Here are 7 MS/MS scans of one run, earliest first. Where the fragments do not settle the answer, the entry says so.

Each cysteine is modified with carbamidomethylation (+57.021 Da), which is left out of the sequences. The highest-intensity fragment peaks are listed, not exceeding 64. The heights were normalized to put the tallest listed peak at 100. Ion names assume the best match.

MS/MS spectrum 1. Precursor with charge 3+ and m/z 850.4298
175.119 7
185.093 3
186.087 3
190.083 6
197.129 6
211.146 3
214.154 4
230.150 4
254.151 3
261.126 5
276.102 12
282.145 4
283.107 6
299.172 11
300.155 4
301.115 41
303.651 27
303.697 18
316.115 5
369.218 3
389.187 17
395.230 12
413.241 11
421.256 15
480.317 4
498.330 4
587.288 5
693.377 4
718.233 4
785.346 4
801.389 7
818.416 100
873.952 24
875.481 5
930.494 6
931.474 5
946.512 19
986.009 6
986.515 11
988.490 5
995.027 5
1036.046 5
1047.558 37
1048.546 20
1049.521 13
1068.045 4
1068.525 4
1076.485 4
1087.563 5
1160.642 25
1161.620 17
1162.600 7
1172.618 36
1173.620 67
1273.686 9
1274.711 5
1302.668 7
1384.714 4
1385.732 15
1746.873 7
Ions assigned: 175.119 y1 +R, 421.256 y3 +FV, 818.416 y7, 946.512 y8 +K, 1047.558 y9 +T, 1160.642 y10 +L, 873.952 y16++, 930.494 y17++ +I, 1068.045 y19++ +M(+15.99)Q, 301.115 b3 +DGQ, 801.389 y7-NH3, 1385.732 y12-NH3, 693.377 y12-NH3++, 986.009 y18-NH3++, 1036.046 y19-CH4SO++, 283.107 b3-H2O, 785.346 b7-NH3, 186.087 internal-GQ, 230.150 internal-TK, 261.126 internal-IM(+15.99), 276.102 internal-M(+15.99)Q, 299.172 internal-GQI, 316.115 internal-GEE, 389.187 internal-QIM(+15.99), 986.515 y18-NH3++ 13C
Top hit: DGQIM(+15.99)QIGTGEEILTKPANDFVR as its M+1 isotope
Assignment confidence: high
Protein match: Quaternary amine transport ATP-binding protein (IGS65_002935, A0AAX1K3U8)
Position in protein: 239-261
Measured neutral mass: 2548.268 Da (M+1 peak)

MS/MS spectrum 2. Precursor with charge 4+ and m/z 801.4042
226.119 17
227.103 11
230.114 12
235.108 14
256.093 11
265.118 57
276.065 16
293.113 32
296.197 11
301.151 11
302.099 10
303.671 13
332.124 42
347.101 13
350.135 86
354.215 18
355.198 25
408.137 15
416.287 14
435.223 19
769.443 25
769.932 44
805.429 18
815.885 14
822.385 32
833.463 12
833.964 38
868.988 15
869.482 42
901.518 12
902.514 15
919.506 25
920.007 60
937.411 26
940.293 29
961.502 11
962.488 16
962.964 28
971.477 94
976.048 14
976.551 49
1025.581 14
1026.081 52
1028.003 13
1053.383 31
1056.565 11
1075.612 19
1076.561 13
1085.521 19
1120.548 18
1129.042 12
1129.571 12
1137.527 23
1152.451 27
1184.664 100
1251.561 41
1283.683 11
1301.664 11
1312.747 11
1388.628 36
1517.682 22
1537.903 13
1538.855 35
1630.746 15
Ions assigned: 416.287 y4, 1184.664 y11, 1312.747 y12 +K, 1538.855 y14 +PQ(+0.98), 769.932 y14++, 833.964 y16++ +GA, 869.482 y17++ +A, 920.007 y18++ +T, 976.551 y19++ +I, 1026.081 y20++ +V, 1075.612 y21++ +V, 293.113 b2 +YE, 408.137 b3 +D, 940.293 b8, 1053.383 b9 +L, 1152.451 b10 +V, 265.118 a2, 226.119 internal-GAP, 227.103 internal-PQ(+0.98), 230.114 internal-TAG, 276.065 internal-DC, 301.151 internal-TAGA, 302.099 internal-DAD, 347.101 internal-DCA, 355.198 internal-PQ(+0.98)K
Top hit: YEDCADADLVVITAGAPQ(+0.98)KPGETRLDLVGK
Assignment confidence: high
Protein match: L-lactate dehydrogenase (ldh, P26283)
Position in protein: 71-100
Measured neutral mass: 3201.588 Da

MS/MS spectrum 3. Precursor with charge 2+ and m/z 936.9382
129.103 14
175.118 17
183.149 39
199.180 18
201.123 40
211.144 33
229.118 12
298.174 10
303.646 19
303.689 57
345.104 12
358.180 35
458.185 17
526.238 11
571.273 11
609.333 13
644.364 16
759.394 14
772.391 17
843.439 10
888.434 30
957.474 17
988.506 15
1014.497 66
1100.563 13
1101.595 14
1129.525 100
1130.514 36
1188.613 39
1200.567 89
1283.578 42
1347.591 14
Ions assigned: 175.118 y1 +R, 609.333 y5, 772.391 y6 +Y, 843.439 y7 +A, 957.474 y8 +N, 1014.497 y9 +G, 1129.525 y10 +N(+0.98), 1200.567 y11 +A, 1347.591 y12 +M(+15.99), 229.118 b2 +DI, 201.123 a2, 183.149 internal-PL-CO, 211.144 internal-PL, 298.174 internal-ISP, 358.180 internal-PLM(+15.99)
Top hit: DISPLM(+15.99)AN(+0.98)GNAYSYAIR
Assignment confidence: very high
Protein match: Adenine phosphoribosyltransferase (apt, Q8DT95)
Position in protein: 22-38
Measured neutral mass: 1871.862 Da

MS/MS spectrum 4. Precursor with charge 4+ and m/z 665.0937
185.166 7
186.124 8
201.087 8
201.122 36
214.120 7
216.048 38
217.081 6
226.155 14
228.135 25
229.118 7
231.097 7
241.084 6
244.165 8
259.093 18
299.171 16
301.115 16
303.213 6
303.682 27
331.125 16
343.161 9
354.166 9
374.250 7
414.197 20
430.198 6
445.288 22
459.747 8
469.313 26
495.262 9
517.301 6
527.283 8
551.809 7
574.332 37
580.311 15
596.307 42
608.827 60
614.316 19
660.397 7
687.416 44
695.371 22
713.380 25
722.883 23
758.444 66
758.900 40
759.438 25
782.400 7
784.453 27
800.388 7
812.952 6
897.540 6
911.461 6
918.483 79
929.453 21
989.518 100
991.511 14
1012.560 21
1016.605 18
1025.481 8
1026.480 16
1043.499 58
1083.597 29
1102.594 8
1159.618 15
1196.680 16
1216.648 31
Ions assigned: 303.213 y2 +KR, 374.250 y3 +A, 445.288 y4 +A, 574.332 y5 +E, 687.416 y6 +L, 758.444 y7 +A, 918.483 y8 +C, 459.747 y8++, 989.518 y9 +A, 495.262 y9++, 1102.594 y10 +L, 551.809 y10++, 1159.618 y11 +G, 580.311 y11++, 1216.648 y12 +G, 608.827 y12++, 722.883 y14++ +DL, 614.316 b6, 713.380 b7 +V, 929.453 b9 +SE, 1043.499 b10 +N, 596.307 b6-H2O, 695.371 b7-H2O, 782.400 b8-H2O, 911.461 b9-H2O, 1025.481 b10-H2O, 1026.480 b10-NH3, 186.124 internal-NV-CO, 201.087 internal-EA, 201.122 internal-TV, 214.120 internal-NV, 217.081 internal-SE, 228.135 internal-LGG, 229.118 internal-DL, 299.171 internal-GQL, 301.115 internal-N(+0.98)GQ, 331.125 internal-SEN, 343.161 internal-ENV, 414.197 internal-N(+0.98)GQL
Top hit: VN(+0.98)GQLTVSENVADLGGLACALEAAKR
Assignment confidence: moderate
Also possible: VNGQ(+0.98)LTVSENVADLGGLACALEAAKR (very low)
Measured neutral mass: 2656.346 Da

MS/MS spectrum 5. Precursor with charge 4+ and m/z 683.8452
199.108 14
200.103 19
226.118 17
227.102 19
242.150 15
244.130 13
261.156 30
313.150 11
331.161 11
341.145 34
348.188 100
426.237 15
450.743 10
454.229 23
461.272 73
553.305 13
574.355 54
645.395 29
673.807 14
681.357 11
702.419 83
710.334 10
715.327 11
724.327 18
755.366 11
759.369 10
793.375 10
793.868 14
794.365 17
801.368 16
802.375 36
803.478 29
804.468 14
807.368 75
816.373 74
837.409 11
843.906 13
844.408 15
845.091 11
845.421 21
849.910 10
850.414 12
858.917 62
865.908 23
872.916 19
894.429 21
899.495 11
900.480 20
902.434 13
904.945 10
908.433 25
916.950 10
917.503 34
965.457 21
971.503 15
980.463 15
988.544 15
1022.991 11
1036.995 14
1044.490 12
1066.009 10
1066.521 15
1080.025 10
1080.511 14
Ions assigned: 261.156 y2 +NK, 348.188 y3 +S, 461.272 y4 +I, 574.355 y5 +L, 645.395 y6 +A, 702.419 y7 +G, 917.503 y9 +NT, 988.544 y10 +A, 200.103 b3 +AGA, 1066.521 b10, 244.130 y2-NH3, 331.161 y3-NH3, 899.495 y9-H2O, 900.480 y9-NH3, 450.743 y9-NH3++, 226.118 internal-GAP, 242.150 internal-GAL, 341.145 internal-PEN, 454.229 internal-PENI, 681.357 internal-PENIVQ
Top hit: AGAPENIVQWIETPSIANTGALISNK with a calcium ion in place of two protons (+37.947 Da) (unlocalised)
Assignment confidence: low
Measured neutral mass: 2731.352 Da

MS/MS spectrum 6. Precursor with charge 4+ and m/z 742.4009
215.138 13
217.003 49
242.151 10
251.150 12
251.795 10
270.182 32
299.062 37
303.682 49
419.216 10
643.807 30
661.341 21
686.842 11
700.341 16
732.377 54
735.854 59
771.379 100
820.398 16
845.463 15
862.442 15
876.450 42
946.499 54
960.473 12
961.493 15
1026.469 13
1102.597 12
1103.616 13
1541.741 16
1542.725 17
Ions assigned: 419.216 y3 +E(+14.02)EK, 661.341 y5 +LE, 732.377 y6 +A, 845.463 y7 +L, 946.499 y8 +T, 1102.597 y10 +GV, 251.150 b2 +HL, 1026.469 b8, 643.807 b10++ +PY, 700.341 b11++ +I, 735.854 b12++ +A, 1541.741 b13 +A, 771.379 b13++, 876.450 b15++ +PI, 961.493 b17++ +LG, 215.138 internal-TL, 270.182 internal-LGV
Top hit: HLEFFNTHPYIAAPILGVTLALEE(+14.02)EK
Assignment confidence: low
Also possible: HLEFFNTHPYIAAPILGVTLALEEE(+14.02)K (low); HLEFFNTHPYIAAPILGVTLALE(+14.02)EEK (very low)
Protein match: PTS mannose/fructose/sorbose transporter family subunit IID (IGS65_009085, A0AAX1K2R3)
Position in protein: 61-86
Measured neutral mass: 2965.574 Da

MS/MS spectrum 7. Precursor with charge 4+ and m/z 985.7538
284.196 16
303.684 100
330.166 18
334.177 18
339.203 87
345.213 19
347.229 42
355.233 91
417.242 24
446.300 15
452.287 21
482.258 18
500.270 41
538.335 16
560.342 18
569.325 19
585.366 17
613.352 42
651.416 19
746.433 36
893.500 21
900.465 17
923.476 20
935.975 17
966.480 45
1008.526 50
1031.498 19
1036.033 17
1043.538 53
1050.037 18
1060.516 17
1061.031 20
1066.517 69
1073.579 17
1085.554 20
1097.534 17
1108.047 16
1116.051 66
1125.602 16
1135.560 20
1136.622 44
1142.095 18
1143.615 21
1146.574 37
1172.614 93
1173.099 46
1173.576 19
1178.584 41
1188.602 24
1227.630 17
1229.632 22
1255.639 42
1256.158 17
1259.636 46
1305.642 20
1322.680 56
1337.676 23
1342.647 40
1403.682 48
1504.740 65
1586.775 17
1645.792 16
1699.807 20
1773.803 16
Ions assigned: 347.229 y3 +ISK, 446.300 y4 +V, 560.342 y5 +N, 746.433 y7 +SV, 893.500 y8 +F, 1008.526 y9 +D, 1136.622 y10 +K, 1322.680 y12 +AD, 1060.516 y19++, 1255.639 y22++ +NYL, 1342.647 y24++ +SS, 538.335 b5, 651.416 b6 +L, 1143.615 b11, 1178.584 b22++, 1305.642 y12-NH3, 1108.047 y20-H2O++, 1125.602 b11-H2O, 339.203 internal-PQI, 355.233 internal-QIL, 452.287 internal-PQIL
Top hit: KAPQILYAGNSISSNYLADLVDYVADKDFSVNVISK with a sodium ion in place of a proton (+21.982 Da); the site is not settled
Assignment confidence: low
Measured neutral mass: 3938.986 Da

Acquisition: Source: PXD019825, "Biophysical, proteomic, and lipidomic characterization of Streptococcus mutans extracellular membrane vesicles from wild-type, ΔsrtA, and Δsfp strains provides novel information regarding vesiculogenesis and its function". The sample analysed here came from Streptococcus mutans serotype C. Sample details: material: cytoplasmic membrane; medium: Terleckyj defined medium; genotype: wild type. The proteins were cleaved with trypsin. Instrument used: Q Exactive HF.